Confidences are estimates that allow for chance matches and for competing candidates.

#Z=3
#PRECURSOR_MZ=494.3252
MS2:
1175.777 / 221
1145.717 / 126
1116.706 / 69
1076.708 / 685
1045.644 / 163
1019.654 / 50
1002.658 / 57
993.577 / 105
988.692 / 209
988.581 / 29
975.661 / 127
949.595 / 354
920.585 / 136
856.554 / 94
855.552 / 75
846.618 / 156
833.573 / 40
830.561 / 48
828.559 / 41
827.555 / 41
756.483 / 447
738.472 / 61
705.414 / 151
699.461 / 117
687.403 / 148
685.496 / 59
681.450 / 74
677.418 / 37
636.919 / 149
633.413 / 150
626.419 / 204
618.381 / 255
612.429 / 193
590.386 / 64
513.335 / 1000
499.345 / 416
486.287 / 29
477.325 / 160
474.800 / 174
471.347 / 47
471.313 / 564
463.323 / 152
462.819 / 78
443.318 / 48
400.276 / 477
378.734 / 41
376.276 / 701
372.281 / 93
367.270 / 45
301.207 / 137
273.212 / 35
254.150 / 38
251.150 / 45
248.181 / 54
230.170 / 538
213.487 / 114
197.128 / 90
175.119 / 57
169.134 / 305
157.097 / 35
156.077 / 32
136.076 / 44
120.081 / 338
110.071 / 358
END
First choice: [TMT6plex]-GLVLSGVLHK[TMT6plex] [secure]
Modified residues: a TMT 6/10/11-plex tag on the N-terminus and a TMT 6/10/11-plex tag on K10 | Elemental formula: C63[13C]8H123N15[15N]2O16 | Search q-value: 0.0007 | Observed mass: 1479.954 Da | Residues the ladder does not order: G1-L2
Ions assigned: 376.276 (y1); 513.335 (y2); 626.419 (y3); 400.276 (b2); 499.345 (b3); 612.429 (b4); 699.461 (b5); 756.483 (b6); 855.552 (b7); 681.450 (b5-H2O); 738.472 (b6-H2O); 372.281 (a2); 471.347 (a3); 827.555 (a7); 110.071 (immonium H); 230.170 (intact tag); 828.559 (a7 iso1)

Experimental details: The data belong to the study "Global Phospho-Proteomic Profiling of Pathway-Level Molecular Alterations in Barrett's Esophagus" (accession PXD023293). Sample species: Homo sapiens. Sample details: material: esophageal biopsy; multiplexed: Barrett's esophagus, paired adjacent normal and non-Barrett's control biopsies. Proteolytic enzyme: trypsin. Tandem mass spectra were obtained on Q Exactive HF-X. Fragment peaks have been charge-reduced to 1+ wherever their charge could be determined.